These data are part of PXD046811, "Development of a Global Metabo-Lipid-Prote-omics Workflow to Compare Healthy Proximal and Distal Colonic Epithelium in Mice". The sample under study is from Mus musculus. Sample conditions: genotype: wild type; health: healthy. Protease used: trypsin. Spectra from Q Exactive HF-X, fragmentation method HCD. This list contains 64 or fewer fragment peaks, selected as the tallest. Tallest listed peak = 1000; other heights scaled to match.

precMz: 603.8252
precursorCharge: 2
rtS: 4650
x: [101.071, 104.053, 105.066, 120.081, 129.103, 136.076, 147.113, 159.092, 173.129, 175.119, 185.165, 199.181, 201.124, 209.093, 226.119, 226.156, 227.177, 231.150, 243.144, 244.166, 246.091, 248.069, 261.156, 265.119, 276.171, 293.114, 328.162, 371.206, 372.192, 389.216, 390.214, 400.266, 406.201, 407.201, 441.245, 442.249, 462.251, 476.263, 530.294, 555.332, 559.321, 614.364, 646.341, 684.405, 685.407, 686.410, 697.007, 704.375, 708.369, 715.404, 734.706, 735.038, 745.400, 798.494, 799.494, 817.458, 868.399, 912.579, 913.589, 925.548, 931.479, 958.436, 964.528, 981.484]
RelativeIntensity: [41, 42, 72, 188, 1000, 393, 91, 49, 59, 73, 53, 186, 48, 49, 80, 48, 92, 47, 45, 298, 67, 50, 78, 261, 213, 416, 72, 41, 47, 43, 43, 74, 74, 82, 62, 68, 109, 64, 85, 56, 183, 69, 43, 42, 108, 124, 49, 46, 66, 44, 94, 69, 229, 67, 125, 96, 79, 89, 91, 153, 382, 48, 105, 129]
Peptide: FKWWGLQNK - 0.99
Modified residues: none; Formula: C60H83N15O12; Calculated monoisotopic mass: 1205.6346 Da; Precursor mass error: +1.1 ppm; Bonds covered: 7 of 8; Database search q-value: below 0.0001; Precursor neutral mass: 1205.636 Da; Order not fixed by the main ion series: G5-L6
Labelled peaks: 129.103: y1-H2O, 931.479: y7, 745.400: y6, 276.171: b2, 120.081: imm. F, 559.321: y5, 462.251: b3, 147.113: y1, 530.294: y8 2+, 261.156: y2, 159.092: imm. W, 372.192: y3-NH3, 389.216: y3, 101.071: imm. Q, 371.206: y3-H2O
Likely interfering peptide: NKFLIDGFPR, 2+, precursor 603.84. Ions: 175.119: y1, 243.144: b2, 390.214: b3, 476.263: y4, 704.375: y6, 817.458: y7, 964.528: y8